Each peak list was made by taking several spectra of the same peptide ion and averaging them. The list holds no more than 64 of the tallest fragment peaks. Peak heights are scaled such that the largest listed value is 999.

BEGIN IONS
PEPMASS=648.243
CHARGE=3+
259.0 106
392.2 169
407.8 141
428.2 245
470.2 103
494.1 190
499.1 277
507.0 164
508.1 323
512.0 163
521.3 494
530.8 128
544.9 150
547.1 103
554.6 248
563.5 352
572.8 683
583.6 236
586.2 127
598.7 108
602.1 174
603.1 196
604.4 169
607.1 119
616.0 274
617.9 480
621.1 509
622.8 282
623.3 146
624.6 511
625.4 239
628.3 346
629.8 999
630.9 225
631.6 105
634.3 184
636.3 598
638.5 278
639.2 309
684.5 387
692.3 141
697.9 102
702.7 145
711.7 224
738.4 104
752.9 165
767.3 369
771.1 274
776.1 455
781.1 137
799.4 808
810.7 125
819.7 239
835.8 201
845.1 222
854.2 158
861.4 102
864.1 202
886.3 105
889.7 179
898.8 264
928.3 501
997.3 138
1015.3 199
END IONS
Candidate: EHEMDEDEEDYESSAK
Match confidence: 0.99
Next best: none in contention
Mods: none; Chemical formula: C77H111N19O38S; Bond coverage: 7 of 15; From protein: Leucyl-cystinyl aminopeptidase (Lnpep, P97629)
Ion assignments:
y4	392.2
y5	521.3
y6	684.5
y7	799.4
y8	928.3
b6	771.1
b7	886.3
b8	1015.3
b8++	508.1
b9++	572.8
b11++	711.7
b12++	776.1
b12-H2O++	767.3

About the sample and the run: Sample organism: Rattus norvegicus. The data were collected using CID fragmentation. Fragments were measured at unit resolution, so match them within 0.5 m/z.